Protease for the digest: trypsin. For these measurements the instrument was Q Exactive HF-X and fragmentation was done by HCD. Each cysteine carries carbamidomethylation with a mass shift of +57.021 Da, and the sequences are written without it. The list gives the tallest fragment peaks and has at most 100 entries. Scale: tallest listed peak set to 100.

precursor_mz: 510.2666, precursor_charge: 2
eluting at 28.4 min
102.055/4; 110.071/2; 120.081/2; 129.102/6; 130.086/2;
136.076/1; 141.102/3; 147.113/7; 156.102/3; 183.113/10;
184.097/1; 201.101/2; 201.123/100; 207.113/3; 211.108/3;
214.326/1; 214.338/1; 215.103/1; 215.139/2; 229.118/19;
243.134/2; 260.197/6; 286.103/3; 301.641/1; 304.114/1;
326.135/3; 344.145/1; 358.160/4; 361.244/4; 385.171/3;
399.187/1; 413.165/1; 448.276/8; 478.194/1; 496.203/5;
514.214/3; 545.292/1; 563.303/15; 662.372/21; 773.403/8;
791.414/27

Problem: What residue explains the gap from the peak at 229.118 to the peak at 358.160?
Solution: It works out to 129.042, which fits glutamate (E) (residue mass 129.043).

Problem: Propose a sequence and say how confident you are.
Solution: DLEVDSTLK (confident, 99%)

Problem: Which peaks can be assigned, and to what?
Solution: Imm-E 102.055; y1-H2O 129.102; y1-NH3 130.086; y1 147.113; a2 201.123; b2-H2O 211.108; internal-VD 215.103; internal-TL 215.139; b2 229.118; internal-LE 243.134; y2 260.197; internal-DST-H2O 286.103; internal-DST 304.114; internal-EVD-H2O 326.135; internal-EVD 344.145; b3 358.160; y3 361.244; y4 448.276; y5-H2O 545.292; y5 563.303; y6 662.372; y7-H2O 773.403; y7 791.414